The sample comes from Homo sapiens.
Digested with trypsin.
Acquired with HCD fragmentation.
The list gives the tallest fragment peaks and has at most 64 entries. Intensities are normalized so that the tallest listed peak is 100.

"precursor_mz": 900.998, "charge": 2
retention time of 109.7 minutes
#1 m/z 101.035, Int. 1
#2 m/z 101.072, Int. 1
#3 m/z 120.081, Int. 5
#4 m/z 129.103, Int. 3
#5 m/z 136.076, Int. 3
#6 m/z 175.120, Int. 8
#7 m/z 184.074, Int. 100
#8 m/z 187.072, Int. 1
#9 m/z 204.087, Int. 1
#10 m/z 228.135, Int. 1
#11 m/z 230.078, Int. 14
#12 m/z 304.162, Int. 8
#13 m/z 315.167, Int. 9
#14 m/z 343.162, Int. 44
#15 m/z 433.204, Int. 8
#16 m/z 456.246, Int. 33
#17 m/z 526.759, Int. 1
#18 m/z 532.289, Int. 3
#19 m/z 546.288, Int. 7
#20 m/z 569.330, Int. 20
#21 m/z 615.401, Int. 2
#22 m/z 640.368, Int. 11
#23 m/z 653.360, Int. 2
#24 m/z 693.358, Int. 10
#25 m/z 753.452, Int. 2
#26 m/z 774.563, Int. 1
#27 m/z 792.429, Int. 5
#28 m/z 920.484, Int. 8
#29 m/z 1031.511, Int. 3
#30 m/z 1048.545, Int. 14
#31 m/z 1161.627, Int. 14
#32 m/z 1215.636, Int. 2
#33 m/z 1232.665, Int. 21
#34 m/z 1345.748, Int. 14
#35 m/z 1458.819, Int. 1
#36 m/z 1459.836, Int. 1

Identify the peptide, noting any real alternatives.
[Carbamyl]-GELLLALQQVFLEER
Match confidence: 99%
Next best: nothing close

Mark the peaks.
b3 (343.162), b4 (456.246), y10 (1232.665), b5 (569.330), y9 (1161.627), y8 (1048.545), y11 (1345.748), b2 (230.078), b6 (640.368), y5 (693.358), a3 (315.167), y1 (175.120), y2 (304.162), y3 (433.204), y7 (920.484), y4 (546.288), y6 (792.429), immonium F (120.081), y8-NH3 (1031.511), y10-NH3 (1215.636), b7 (753.452), QV internal (228.135), immonium Q (101.072), b1 (101.035)

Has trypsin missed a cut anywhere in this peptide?
Zero missed sites.

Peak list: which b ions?
b1, b2, b3, b4, b5, b6 and b7.

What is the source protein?
A-kinase anchor protein 9 (AKAP9, Q99996), residues 3024 to 3038.

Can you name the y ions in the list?
y1, y2, y3, y4, y5, y6, y7, y8, y9, y10 and y11.